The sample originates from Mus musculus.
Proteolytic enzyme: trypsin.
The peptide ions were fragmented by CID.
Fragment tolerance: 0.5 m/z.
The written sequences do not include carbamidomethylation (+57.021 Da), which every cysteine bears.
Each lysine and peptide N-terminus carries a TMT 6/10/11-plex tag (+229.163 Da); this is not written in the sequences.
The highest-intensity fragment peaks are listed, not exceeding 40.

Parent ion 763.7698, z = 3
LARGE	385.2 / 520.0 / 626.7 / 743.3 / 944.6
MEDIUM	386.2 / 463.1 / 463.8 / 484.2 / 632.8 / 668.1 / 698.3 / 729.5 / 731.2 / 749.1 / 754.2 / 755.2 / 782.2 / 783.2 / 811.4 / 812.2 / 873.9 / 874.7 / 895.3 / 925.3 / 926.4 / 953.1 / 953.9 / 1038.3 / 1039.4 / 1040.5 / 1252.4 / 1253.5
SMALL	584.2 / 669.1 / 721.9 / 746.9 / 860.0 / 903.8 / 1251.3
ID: GAAGSGPVVLPAGMINPSVPIR - strong
PTMs: only the fixed ones
Molecular formula: C99[13C]4H174N27[15N]O28S
Precursor error: -0.1 ppm
Bond coverage: 9 of 21
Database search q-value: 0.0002
Protein match: Neurobeachin (Nbea, Q9EPN1)
Protein positions: 37-58
Species: Mus musculus
Measured neutral mass: 2288.288 Da
Stretches of unproven order: G1-V9, P11-G13, P20-R22
Peak identities: 385.2 is y(3) | 386.2 is y(3) M+1 | 463.1 is b(9)++ | 484.2 is y(4) | 626.7 is y(12)++ | 632.8 is b(13)++ | 668.1 is y(6) | 698.3 is b(14)++ | 754.2 is b(15)++ | 782.2 is y(7) | 783.2 is y(7) M+1 | 811.4 is b(16)++ | 860.0 is b(17)++ | 895.3 is y(8) | 925.3 is b(9) | 953.1 is b(19)++ | 1038.3 is b(10) | 1251.3 is y(12)